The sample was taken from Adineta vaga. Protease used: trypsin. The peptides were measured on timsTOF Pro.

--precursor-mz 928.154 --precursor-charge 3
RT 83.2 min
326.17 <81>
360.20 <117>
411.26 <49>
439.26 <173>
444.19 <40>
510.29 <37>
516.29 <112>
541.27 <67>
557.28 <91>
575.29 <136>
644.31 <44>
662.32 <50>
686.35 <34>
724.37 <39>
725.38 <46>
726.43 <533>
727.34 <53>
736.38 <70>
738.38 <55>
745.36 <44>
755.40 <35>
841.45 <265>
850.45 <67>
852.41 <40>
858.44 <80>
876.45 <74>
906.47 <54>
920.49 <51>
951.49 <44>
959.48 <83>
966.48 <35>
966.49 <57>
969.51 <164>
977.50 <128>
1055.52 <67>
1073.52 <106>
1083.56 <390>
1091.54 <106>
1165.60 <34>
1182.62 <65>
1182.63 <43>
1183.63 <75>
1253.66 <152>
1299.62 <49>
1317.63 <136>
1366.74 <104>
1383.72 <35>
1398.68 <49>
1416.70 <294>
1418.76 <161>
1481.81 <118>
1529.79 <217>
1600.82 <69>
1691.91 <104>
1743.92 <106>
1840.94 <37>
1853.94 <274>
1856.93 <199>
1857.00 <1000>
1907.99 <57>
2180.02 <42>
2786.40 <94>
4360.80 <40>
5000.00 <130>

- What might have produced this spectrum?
  MSAATLSTLTNPEVIAVNQDPLGVQGR
Probability correct: 99%
Other contenders: none in contention

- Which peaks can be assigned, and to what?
  726.43 y7+, 1083.56 y10+, 1416.70 b14+, 841.45 y8+, 1529.79 b15+, 439.26 int PEVI, 969.51 y9+, 1253.66 y12+, 1317.63 b13+, 575.29 b6+, 977.50 b10+, 360.20 y3+, 516.29 y5+, 1073.52 b11-H2O+, 1091.54 b11+, 1691.91 y16+, 1366.74 y13+, 557.28 b6-H2O+, 959.48 b10-H2O+, 326.17 int PEV, 858.44 b9-H2O+, 1183.63 y11+ 13C, 876.45 b9+, 1600.82 b16+, 1182.62 y11+, 662.32 b7+, 1299.62 b13-H2O+, 745.36 b8-H2O+, 644.31 b7-H2O+, 444.19 b5-H2O+, 510.29 int PEVIA, 1165.60 y11-NH3+

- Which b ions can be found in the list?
  b6, b7, b9, b10, b11, b13, b14, b15 and b16.

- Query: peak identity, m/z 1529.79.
  The peak at m/z 1529.79 is assigned to b15+, which represents the first 15 residues (MSAATLSTLTNPEVI), charge 1+.

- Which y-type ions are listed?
  y3, y5, y7, y8, y9, y10, y11, y12, y13 and y16.

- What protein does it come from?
  Alpha-galactosidase (IZO911_LOCUS3366, A0A813NSV8, Adineta steineri), residues 314 to 340 (not unique: other genes encoding it, 4).